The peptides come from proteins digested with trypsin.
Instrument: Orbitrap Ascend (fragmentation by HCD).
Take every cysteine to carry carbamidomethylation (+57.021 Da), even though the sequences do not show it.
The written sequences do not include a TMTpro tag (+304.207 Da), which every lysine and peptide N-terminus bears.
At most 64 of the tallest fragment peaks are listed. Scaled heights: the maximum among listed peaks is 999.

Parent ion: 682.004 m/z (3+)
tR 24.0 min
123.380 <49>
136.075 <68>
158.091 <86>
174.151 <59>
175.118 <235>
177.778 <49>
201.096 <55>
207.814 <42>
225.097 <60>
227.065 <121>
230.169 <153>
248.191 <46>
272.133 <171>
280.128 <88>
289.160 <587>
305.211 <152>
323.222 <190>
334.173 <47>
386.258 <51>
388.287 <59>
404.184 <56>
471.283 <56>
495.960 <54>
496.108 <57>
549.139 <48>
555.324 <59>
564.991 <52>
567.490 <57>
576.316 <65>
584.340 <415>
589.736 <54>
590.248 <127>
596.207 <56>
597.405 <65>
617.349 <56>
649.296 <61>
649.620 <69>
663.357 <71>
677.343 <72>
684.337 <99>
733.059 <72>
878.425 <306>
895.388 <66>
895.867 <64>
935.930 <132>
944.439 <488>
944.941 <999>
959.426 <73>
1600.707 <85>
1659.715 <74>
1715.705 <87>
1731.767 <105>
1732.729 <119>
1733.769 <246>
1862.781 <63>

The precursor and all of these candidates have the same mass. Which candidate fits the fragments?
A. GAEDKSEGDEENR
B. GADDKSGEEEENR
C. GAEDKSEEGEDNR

Option C, GAEDKSEEGEDNR. The b and y ions that match come to 7 for A, 3 for B and 9 for C.

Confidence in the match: 99%
Assigned peaks:
| m/z | ion |
|---|---|
| 175.118 | y(1) |
| 289.160 | y(2) |
| 404.184 | y(3) |
| 590.248 | y(5) |
| 684.337 | y(9)^2 |
| 677.343 | b(4) |
| 555.324 | b(5)^2 |
| 663.357 | b(7)^2 |
| 878.425 | b(11)^2 |
| 158.091 | y(1)-NH3 |
| 272.133 | y(2)-NH3 |
| 305.211 | cleaved tag |